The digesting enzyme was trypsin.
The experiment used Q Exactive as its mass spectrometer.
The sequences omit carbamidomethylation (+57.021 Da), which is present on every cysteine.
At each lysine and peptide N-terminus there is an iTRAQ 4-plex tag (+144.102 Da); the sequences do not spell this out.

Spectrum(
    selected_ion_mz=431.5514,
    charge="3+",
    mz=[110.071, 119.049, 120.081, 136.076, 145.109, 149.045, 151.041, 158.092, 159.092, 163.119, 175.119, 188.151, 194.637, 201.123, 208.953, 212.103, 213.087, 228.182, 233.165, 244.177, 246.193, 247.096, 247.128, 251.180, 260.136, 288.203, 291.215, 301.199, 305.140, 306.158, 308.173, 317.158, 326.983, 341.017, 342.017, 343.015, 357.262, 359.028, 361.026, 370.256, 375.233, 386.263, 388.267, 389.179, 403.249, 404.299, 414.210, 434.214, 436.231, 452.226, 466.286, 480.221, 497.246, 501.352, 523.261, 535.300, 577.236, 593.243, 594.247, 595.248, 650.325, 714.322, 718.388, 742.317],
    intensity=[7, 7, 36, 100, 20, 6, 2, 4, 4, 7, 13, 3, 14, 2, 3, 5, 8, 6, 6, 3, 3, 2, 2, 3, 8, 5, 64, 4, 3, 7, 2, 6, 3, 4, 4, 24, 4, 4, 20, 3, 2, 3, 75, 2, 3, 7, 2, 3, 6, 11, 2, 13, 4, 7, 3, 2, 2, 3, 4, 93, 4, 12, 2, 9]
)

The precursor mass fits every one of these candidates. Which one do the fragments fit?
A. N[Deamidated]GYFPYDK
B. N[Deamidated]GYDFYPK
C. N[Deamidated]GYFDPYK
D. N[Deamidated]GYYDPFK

Answer: B

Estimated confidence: almost certain
Peaks accounted for:
136.076 → immonium Y
595.248 → b4
388.267 → y2
291.215 → y1
120.081 → immonium F
145.109 → tag ion
194.637 → y2 2+
480.221 → b3
714.322 → a5
452.226 → a3
742.317 → b5
260.136 → b1
317.158 → b2
370.256 → y2-H2O
577.236 → b4-H2O